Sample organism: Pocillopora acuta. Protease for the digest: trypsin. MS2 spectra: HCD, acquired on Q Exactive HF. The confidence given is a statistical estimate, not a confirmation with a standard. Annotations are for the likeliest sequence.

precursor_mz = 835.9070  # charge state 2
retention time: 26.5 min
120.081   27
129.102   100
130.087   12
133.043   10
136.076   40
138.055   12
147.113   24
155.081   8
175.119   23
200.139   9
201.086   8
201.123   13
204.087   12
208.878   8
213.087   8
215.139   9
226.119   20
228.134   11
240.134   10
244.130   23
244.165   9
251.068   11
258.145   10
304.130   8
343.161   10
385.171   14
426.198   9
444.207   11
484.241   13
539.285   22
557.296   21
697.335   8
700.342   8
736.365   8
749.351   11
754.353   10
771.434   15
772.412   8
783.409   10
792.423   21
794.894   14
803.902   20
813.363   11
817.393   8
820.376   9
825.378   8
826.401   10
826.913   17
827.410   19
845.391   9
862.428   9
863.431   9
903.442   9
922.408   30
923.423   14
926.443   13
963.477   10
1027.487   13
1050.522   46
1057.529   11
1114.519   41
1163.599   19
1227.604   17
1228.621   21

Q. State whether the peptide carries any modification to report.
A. Yes. Modification(s): oxidation on M13.

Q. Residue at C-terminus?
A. Arginine, i.e. R.

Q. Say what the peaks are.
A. {"175.119": "y1+", "813.363": "y6+", "926.443": "y7+", "1027.487": "y8+", "1114.519": "y9+", "1227.604": "y10+", "201.086": "b2+", "444.207": "b4+", "557.296": "b5+", "1050.522": "y9-CH4SO+", "1163.599": "y10-CH4SO+", "426.198": "b4-H2O+", "539.285": "b5-H2O+", "803.902": "precursor-CH4SO++", "136.076": "Y immonium"}

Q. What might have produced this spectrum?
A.
1) EADKISTLEQYAM(ox)R (99%)

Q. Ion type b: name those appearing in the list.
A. b2, b4 and b5.